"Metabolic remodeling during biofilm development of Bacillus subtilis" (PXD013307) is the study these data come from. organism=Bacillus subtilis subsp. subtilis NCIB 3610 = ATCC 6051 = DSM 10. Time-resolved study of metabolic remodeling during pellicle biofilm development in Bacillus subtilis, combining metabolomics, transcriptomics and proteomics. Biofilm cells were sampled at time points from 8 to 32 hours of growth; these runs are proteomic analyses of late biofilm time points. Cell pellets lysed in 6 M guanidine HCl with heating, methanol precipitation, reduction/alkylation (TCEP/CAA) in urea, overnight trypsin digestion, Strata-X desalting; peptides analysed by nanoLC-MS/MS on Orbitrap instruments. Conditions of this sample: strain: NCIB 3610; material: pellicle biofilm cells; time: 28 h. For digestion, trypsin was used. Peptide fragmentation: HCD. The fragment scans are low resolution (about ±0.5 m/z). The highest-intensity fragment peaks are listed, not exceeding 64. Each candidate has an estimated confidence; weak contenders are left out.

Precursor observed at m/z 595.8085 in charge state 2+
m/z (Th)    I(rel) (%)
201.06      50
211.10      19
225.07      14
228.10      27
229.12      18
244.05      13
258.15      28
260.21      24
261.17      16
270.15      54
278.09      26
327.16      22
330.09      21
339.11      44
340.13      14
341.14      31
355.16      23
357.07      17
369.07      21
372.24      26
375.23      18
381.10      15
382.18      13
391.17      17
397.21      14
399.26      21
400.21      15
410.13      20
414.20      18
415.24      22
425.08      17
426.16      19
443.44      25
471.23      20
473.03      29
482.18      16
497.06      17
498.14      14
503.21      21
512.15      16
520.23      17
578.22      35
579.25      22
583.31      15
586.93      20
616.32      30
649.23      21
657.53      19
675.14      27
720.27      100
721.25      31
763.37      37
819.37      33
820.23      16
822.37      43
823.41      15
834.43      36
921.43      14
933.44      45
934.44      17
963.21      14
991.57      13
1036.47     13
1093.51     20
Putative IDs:
1. SGLNVAEELMK | 0.99
Precursor error: +1.0 ppm
Backbone bonds with an ion: 7 of 10
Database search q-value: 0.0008
Assignments: {"258.15": "b3", "278.09": "y2", "355.16": "b4-NH3", "372.24": "b4", "391.17": "y3", "471.23": "b5", "503.21": "y4-NH3", "520.23": "y4", "586.93": "parent-H2O^2", "649.23": "y5", "720.27": "y6", "721.25": "y6 M+1", "819.37": "y7", "820.23": "y7 M+1", "933.44": "y8", "934.44": "y8 M+1"}